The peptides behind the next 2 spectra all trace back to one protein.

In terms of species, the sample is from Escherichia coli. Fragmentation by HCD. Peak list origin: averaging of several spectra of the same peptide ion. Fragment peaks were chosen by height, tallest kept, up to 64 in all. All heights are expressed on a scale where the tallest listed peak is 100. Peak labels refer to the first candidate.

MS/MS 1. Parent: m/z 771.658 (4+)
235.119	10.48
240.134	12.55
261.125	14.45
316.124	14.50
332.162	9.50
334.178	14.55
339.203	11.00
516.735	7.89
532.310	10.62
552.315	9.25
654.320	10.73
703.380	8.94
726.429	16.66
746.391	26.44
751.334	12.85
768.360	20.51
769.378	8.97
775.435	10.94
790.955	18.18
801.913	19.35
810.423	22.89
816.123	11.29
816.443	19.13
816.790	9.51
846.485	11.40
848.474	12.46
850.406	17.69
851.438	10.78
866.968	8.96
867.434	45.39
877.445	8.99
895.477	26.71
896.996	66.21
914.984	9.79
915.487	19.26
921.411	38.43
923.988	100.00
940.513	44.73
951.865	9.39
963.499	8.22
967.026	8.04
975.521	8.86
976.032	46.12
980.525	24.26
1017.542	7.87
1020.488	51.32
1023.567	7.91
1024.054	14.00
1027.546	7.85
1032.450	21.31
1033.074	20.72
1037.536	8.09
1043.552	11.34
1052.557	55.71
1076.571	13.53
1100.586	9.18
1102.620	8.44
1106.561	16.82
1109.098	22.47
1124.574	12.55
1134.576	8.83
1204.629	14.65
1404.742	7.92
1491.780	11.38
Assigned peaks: b4 at 316.12; int. PLQ at 339.20; y4 at 532.31; int. PLQNV at 552.32; b7 at 654.32; y12++ at 746.39; b8-NH3 at 751.33; b8 at 768.36; y13-NH3++ at 801.91; y13++ at 810.42; y6 at 846.49; b9-NH3 at 850.41; y14++ at 866.97; b9 at 867.43; y15++ at 895.48; y16-H2O++ at 914.98; y16-NH3++ at 915.49; y16++ at 923.99; b10-NH3 at 963.50; y7 at 975.52; b10 at 980.53; y18++ at 1024.05; b11 at 1037.54; y19-H2O++ at 1043.55; y19++ at 1052.56; y8 at 1076.57; y20-NH3++ at 1100.59; b12-H2O at 1106.56; y20++ at 1109.10; b12 at 1124.57; y9 at 1204.63; y11 at 1404.74; y12 at 1491.78
Leading candidate: SGGNPLQNVLGSLGGLQSSIQTEWKKQEK (0.99)

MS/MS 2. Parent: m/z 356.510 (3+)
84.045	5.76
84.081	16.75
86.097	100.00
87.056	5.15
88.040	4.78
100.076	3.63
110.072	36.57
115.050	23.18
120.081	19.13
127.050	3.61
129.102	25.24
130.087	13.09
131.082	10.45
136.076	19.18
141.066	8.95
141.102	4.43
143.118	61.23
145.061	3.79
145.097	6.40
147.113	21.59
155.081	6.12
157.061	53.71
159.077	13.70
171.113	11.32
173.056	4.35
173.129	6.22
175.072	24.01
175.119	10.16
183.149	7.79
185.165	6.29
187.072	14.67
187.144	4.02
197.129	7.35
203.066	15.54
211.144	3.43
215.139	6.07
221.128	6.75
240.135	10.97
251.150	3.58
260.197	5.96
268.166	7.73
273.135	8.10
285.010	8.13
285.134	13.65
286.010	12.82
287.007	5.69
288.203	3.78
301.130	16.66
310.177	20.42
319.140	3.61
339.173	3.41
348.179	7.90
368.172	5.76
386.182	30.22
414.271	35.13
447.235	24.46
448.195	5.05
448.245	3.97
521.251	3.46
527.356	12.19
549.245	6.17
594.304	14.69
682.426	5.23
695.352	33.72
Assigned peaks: Imm-K-NH3 at 84.08; Imm-L/I at 86.10; Imm-D at 88.04; Imm-H at 110.07; Imm-F at 120.08; y1-H2O at 129.10; y1-NH3 at 130.09; Imm-Y at 136.08; y1 at 147.11; a2 at 175.07; b2 at 203.07; y2 at 310.18; y5-H2O++ at 339.17; y5++ at 348.18; int. TFH-H2O at 368.17; int. TFH at 386.18; y3 at 447.24; int. FHY at 448.20; y3 13C at 448.25; int. TFHY at 549.25; y4 at 594.30; y5 at 695.35
Leading candidate: SDGLTFHYK (0.99)

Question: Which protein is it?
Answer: Uncharacterized protein YggN (yggN, P0ADS9).

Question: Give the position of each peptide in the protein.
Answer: SDGLTFHYK (139-147), SGGNPLQNVLGSLGGLQSSIQTEWKKQEK (183-211).

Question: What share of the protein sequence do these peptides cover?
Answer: The coverage comes to 38 of 239 residues, or 16%.